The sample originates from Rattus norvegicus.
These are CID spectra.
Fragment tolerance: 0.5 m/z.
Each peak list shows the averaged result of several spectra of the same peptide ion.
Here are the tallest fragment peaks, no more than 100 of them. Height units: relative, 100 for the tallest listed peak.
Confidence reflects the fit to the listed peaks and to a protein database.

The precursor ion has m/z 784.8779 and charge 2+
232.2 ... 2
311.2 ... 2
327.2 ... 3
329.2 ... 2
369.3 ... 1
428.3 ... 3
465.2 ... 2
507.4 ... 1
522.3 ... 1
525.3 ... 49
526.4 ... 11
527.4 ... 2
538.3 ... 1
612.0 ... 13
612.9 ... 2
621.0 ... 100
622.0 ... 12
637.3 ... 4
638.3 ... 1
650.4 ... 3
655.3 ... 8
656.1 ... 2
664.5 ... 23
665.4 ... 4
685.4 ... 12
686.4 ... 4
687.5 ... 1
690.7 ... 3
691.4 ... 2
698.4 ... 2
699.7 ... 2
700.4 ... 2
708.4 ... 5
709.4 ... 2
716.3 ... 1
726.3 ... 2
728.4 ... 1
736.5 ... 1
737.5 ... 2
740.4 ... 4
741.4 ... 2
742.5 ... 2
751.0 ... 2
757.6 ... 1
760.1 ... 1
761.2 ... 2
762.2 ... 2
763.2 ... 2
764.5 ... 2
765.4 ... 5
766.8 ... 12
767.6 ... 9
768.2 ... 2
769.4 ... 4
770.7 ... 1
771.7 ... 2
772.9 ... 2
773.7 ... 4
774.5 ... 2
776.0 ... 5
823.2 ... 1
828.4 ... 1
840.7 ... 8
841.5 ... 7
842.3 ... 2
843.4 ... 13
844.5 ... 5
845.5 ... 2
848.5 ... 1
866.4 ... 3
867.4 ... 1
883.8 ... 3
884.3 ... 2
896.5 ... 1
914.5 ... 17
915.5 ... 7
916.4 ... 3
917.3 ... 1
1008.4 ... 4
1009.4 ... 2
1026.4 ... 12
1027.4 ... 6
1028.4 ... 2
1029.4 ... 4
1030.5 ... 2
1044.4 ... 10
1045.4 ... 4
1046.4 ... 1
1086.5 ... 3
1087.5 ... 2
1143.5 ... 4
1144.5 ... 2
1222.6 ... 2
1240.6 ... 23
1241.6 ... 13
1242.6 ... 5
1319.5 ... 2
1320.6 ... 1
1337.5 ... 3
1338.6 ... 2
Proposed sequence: LGASPGGDAGTC(+57.02)PPVGR (99%)
Modifications: carbamidomethylation on C12 | Chemical formula: C64H105N21O23S | Calculated monoisotopic mass: 1567.7413 Da | Matched intensity: 71% | Bond coverage: 11 of 16 | Source protein: Cortactin-binding protein 2 (Cttnbp2, Q2IBD4) | Residues: 507-523 | Species: Rattus norvegicus | Order taken from the database: L1-A3, G10-T11, P14-V15, G16-R17
Peak identities: 232.2: y2, 428.3: y4, 525.3: y5, 685.4: y6, 843.4: y8, 914.5: y9, 1029.4: y10, 1086.5: y11, 1143.5: y12, 1240.6: y13, 621.0: y13(2+), 664.5: y14(2+), 655.3: b8, 726.3: b9, 884.3: b11, 1044.4: b12, 1337.5: b15, 769.4: y7-NH3, 612.0: y13-H2O(2+), 465.2: b6-H2O, 637.3: b8-H2O, 708.4: b9-H2O, 765.4: b10-H2O, 866.4: b11-H2O, 1026.4: b12-H2O, 776.0: precursor-H2O(2+), 526.4: y5 M+1, 638.3: b8-H2O M+1, 686.4: y6 M+1, 709.4: b9-H2O M+1, 844.5: y8 M+1, 867.4: b11-H2O M+1, 915.5: y9 M+1, 1027.4: b12-H2O M+1, 1030.5: y10 M+1, 1045.4: b12 M+1, 1087.5: y11 M+1, 1144.5: y12 M+1, 1241.6: y13 M+1, 1338.6: b15 M+1